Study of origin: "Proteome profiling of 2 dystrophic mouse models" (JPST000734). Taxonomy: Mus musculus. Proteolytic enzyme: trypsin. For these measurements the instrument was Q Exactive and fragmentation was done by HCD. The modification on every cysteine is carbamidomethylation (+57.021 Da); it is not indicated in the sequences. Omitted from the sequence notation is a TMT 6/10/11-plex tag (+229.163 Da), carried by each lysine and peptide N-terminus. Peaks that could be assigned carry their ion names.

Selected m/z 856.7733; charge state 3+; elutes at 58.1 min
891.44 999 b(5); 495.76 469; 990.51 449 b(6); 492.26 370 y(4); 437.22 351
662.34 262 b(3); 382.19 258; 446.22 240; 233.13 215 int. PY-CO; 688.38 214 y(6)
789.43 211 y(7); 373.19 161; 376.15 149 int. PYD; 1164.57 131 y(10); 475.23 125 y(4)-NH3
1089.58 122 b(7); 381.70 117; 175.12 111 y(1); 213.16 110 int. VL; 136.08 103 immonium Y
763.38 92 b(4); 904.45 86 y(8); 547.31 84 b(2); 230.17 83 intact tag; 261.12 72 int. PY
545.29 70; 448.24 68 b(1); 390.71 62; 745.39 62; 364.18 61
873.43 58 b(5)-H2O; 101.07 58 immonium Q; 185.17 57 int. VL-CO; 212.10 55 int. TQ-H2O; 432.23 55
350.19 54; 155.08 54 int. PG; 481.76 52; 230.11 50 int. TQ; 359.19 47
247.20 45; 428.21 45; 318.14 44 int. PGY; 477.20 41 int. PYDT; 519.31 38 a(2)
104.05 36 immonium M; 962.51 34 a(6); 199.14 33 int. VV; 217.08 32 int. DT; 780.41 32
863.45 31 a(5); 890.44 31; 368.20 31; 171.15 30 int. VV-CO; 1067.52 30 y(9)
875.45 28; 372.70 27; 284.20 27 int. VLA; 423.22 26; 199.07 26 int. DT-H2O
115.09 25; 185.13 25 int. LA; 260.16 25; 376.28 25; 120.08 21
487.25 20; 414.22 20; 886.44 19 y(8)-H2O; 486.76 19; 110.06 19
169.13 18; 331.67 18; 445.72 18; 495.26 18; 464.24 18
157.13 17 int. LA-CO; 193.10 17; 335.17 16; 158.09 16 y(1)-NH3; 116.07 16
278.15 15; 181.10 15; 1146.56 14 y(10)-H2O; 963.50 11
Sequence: W[+31.9898]VDTQVVLAMPYDTPVPGYR - 90%
Modified residues: dioxidation on W1
Chemical formula: C115[13C]4H179N26[15N]O34S
Cleavages seen: 14 of 19
Neutral mass: 2567.298 Da